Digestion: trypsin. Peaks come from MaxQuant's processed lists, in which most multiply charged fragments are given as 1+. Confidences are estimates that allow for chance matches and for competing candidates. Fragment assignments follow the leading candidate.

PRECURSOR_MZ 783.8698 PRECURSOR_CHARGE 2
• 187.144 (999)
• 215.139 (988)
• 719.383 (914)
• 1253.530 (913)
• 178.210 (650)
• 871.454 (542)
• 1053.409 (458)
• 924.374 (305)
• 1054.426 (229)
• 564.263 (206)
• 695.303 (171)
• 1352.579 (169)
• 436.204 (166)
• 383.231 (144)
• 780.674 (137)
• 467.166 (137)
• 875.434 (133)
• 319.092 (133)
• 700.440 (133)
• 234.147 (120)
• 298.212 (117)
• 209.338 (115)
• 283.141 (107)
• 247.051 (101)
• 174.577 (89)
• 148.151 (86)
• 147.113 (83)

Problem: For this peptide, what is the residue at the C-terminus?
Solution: Lysine [K].

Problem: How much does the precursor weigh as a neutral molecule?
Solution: Neutral mass = 2 × (m/z − 1.00728) = 1565.725 Da.

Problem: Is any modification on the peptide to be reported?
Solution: No, none.

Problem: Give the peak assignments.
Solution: 187.144 a(2), 215.139 b(2), 1253.530 y(11), 1053.409 y(9), 924.374 y(8), 564.263 y(5), 695.303 y(6), 436.204 y(4), 383.231 b(4)-H2O, 234.147 y(2), 147.113 y(1)

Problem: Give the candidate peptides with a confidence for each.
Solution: TLVSIENDMQSDSK, probability 99%

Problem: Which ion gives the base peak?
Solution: m/z 187.144 corresponds to a(2), i.e. the first 2 residues (TL), charge 1+, minus CO.

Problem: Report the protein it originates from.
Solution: Heat shock protein 75 kDa, mitochondrial (LOC113508241, A0A7E5X1F1, Trichoplusia ni), residues 540 to 553.